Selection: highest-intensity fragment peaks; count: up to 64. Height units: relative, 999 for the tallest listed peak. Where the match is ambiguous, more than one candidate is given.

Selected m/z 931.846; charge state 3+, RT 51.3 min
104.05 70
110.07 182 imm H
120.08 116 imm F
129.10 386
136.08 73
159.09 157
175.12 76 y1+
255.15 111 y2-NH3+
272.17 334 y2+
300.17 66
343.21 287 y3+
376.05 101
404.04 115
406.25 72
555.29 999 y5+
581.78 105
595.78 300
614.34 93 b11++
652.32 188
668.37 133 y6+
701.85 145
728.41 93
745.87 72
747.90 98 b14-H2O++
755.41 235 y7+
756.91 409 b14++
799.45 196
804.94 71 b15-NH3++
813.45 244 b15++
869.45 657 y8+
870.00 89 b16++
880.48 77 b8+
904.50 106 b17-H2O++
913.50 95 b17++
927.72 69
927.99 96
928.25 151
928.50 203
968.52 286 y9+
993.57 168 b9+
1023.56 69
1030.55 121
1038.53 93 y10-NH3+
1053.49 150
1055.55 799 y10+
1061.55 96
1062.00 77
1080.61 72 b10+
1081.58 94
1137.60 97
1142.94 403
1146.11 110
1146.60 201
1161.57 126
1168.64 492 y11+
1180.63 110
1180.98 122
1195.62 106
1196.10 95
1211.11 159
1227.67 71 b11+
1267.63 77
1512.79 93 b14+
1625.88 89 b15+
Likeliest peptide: SKIELHTAISFLDGILSVNSIPDAPR
Estimated probability: 0.95
Other contenders: -
Mods: none
Elemental formula: C125H205N33O39
Calculated mass: 2792.5072 Da
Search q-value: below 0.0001
Source protein: GTP cyclohydrolase 1 type 2 homolog (Amuc_0007, B2UL65)
Location: 2-27
Measured neutral mass: 2792.516 Da

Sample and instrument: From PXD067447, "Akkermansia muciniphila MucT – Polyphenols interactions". Source organism: Akkermansia muciniphila ATCC BAA-835. The sample: strain: MucT (ATCC BAA-835); material: cells; medium: basal medium; treatment: vehicle control; time: 12 h. Digestion: trypsin. Instrument and fragmentation method: Orbitrap Exploris 480, HCD.